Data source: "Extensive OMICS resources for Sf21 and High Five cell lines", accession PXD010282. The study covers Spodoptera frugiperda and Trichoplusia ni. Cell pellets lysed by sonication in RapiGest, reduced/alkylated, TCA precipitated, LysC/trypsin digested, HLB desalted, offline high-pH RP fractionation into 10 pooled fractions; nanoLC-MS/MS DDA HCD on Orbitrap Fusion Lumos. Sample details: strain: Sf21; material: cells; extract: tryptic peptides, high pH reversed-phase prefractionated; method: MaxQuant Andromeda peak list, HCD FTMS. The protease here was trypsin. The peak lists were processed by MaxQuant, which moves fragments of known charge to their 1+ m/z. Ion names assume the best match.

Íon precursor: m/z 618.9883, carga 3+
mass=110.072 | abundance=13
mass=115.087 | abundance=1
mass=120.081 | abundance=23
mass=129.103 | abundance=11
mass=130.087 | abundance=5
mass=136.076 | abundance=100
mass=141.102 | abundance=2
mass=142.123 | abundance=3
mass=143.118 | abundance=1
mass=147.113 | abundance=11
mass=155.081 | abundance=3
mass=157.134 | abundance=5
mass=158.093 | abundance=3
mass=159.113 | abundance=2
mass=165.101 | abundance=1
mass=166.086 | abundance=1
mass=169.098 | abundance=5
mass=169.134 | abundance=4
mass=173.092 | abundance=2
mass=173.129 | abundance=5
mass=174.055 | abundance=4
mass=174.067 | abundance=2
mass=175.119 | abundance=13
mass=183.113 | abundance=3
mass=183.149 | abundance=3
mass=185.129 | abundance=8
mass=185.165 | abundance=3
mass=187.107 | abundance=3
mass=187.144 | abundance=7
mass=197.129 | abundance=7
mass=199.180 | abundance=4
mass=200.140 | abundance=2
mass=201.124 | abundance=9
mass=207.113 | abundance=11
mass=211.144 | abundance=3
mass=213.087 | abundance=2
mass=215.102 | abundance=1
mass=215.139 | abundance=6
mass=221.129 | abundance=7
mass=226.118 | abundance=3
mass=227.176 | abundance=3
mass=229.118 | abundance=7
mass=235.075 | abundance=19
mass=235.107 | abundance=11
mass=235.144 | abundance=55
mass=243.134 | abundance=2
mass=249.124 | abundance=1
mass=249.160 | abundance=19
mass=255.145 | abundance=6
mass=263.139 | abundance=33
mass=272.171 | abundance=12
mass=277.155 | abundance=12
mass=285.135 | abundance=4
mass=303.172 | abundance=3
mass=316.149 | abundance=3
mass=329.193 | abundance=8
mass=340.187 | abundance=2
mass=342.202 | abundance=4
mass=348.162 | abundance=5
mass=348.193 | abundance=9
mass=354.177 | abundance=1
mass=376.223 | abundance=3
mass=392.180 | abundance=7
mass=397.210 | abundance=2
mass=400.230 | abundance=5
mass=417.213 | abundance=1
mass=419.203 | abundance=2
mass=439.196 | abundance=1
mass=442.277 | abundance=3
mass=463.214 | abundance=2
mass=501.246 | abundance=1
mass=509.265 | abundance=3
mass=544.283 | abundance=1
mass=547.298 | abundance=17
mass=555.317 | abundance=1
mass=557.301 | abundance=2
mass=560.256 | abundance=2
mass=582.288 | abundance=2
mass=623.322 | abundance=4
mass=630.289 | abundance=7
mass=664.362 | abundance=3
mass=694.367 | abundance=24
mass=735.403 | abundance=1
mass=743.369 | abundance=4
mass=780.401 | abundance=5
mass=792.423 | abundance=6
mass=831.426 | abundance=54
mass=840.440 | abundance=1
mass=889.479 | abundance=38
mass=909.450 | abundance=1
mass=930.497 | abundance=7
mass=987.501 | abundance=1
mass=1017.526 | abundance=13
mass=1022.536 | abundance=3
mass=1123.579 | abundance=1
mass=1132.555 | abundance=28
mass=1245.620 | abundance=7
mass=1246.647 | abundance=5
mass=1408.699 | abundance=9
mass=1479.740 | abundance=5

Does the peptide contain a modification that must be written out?
Nope.

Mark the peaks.
y1 +R (175.12); y2 +P (272.17); y3 +Q (400.23); y4 +F (547.30); y5 +F (694.37); y6 +H (831.43); y7 +V (930.50); y8 +S (1017.53); y8 2+ (509.27); y9 +D (1132.56); y10 2+ +L (623.32); y11 +Y (1408.70); y12 +A (1479.74); b2 +VY (263.14); b3 +I (376.22); y1-NH3 (158.09); y2-NH3 (255.15); a2 (235.14); int IA-CO (157.13); int SV-CO (159.11); int SV-H2O (169.10); int IA (185.13); int SV (187.11); int LD-CO (201.12); int AY-CO (207.11); int QP (226.12); int LD (229.12); int AY (235.11); int YI-CO (249.16); int YI (277.16); int HF (285.14); int LDS (316.15); int YIA (348.19); int YLD (392.18); int DSVH (439.20); immonium H (110.07); immonium F (120.08); immonium Y (136.08)

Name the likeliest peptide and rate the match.
VYIAYLDSVHFFQPR
Conf.: 0.99

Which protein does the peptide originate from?
histone acetyltransferase (LOC118263268, A0A9R0E9J6, Spodoptera frugiperda), residues 1396 to 1410 (other genes whose proteins hold it: 2).

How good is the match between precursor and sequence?
The m/z should be 618.9894 in theory, so the error is -1.8 ppm.